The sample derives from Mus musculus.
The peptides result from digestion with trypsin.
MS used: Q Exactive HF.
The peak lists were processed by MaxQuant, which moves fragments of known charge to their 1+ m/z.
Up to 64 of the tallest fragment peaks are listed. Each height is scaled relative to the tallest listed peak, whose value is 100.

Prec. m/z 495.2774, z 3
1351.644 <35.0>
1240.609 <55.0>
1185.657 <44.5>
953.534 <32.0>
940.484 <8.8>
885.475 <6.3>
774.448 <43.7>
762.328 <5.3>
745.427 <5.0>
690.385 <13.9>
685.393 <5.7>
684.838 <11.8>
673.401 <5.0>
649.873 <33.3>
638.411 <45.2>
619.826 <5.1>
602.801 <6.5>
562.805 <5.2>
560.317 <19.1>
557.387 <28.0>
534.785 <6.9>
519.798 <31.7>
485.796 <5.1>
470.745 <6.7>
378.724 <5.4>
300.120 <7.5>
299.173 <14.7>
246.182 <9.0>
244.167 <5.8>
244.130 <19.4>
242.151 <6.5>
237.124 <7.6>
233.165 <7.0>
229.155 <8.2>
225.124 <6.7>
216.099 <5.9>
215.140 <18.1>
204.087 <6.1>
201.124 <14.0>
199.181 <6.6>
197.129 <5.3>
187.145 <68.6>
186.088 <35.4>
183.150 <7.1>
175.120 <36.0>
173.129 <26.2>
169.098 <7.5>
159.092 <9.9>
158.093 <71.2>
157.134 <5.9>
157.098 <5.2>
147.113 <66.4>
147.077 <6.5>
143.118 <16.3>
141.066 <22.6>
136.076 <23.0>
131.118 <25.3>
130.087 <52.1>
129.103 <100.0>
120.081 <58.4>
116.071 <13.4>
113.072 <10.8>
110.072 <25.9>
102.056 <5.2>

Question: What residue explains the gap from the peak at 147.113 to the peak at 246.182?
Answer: The peaks are 99.069 apart, matching valine (V) with residue mass 99.068.

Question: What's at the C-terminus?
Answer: Lysine, i.e. K.

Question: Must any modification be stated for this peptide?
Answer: No modifications to list.

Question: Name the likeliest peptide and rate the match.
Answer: NALFHRPSFPAVK
Probability correct: 99%

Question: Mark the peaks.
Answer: 110.07: imm. H, 120.08: imm. F, 129.10: y1-H2O, 130.09: y1-NH3, 147.11: y1, 158.09: a2, 186.09: b2, 229.16: y2-NH3, 246.18: y2, 299.17: b3, 519.80: y9²⁺, 619.83: b11²⁺, 649.87: y11²⁺, 685.39: y12²⁺, 745.43: y7, 1185.66: y10

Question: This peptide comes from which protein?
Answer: MKI67 FHA domain-interacting nucleolar phosphoprotein (Nifk, Q91VE6), residues 137 to 149.